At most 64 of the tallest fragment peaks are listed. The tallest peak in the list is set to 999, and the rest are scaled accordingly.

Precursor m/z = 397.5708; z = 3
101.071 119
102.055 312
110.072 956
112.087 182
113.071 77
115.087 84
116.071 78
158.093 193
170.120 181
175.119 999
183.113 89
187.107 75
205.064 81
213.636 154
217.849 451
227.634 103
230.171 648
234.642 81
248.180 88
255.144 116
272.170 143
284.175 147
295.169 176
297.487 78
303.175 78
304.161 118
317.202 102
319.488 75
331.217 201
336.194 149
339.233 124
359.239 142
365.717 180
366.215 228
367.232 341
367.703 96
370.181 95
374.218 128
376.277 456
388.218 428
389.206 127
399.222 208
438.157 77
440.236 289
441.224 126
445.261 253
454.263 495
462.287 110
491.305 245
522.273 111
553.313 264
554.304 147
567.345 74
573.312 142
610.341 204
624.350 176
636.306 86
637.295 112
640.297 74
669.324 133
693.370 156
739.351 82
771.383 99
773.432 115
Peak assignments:
175.119 y1 +R
303.175 y2 +Q
440.236 y3 +H
553.313 y4 +I
624.350 y5 +A
317.202 b1 +[TMT6plex]-S
454.263 b2 +H
227.634 b2++
567.345 b3 +L
284.175 b3++
158.093 y1-NH3
367.232 b5-H2O++
101.071 imm Q
110.072 imm H
112.087 imm R-NH3
230.171 intact tag
Rank 1: [TMT6plex]-SHLAIHQR, very strong
Mods: a TMT 6/10/11-plex tag on the N-terminus
Formula: C49[13C]4H88N17[15N]O13
Monoisotopic mass: 1189.6883 Da
Precursor mass error: +1.9 ppm
Backbone bonds with an ion: 7 of 7
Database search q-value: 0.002
Order not fixed by the main ion series: none

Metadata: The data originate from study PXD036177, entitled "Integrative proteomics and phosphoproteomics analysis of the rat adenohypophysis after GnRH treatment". Sample: Rattus norvegicus. Recorded for this sample: material: adenohypophysis; multiplexed conditions: negative control and GnRH (gonadorelin) treated. The protease used was trypsin. Spectra from Q Exactive HF, fragmentation method HCD.